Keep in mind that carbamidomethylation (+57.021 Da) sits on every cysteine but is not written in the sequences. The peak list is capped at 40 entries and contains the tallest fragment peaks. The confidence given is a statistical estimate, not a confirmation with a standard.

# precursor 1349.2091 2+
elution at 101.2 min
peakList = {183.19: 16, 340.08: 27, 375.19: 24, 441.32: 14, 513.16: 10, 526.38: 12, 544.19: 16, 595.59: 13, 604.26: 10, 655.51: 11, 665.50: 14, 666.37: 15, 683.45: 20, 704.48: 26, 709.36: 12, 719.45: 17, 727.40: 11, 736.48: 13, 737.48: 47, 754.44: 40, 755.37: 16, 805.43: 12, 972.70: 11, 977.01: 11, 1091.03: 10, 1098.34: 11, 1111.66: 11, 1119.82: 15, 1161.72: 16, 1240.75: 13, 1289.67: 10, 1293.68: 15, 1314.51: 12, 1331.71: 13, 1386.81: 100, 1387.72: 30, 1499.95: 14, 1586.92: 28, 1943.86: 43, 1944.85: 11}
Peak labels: 375.19 = y3 +SLR, 704.48 = y6 +SLE, 1161.72 = y11, 1289.67 = y13 +GA, 1386.81 = y14 +P, 1499.95 = y15 +L, 1586.92 = y16 +S, 972.70 = y19^2 +PLF, 340.08 = b3 +PLE, 441.32 = b4 +T, 683.45 = b7 +GNA, 754.44 = b8 +A, 1111.66 = b11 +PLF, 665.50 = b7-18, 666.37 = b7-17, 736.48 = b8-18, 737.48 = b8-17, 1293.68 = b13-18, 183.19 = a2, 655.51 = a7, 755.37 = b8 isotope, 1387.72 = y14 isotope
Assignment: PLETGNAAPLFSLPGAGGETISLESLR
Match probability: 90%
Modified residues: none
Theoretical neutral mass: 2696.4021 Da
Precursor error: +0.6 ppm
Bond coverage: 11 of 26
Precursor neutral mass: 2696.404 Da
Order not shown by the fragments: P1-E3, G5-A7, P9-F11, G15-A16, G17-I21, S22-E24, S25-R27

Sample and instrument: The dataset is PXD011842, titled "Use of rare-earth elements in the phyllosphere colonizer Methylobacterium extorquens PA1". This one is from Methylorubrum extorquens PA1. The sample: strain: PA1; material: bacterial cells. Enzyme: trypsin. The spectra come from Orbitrap Fusion, and fragmentation was by HCD. Fragment m/z values are accurate only to about 0.5.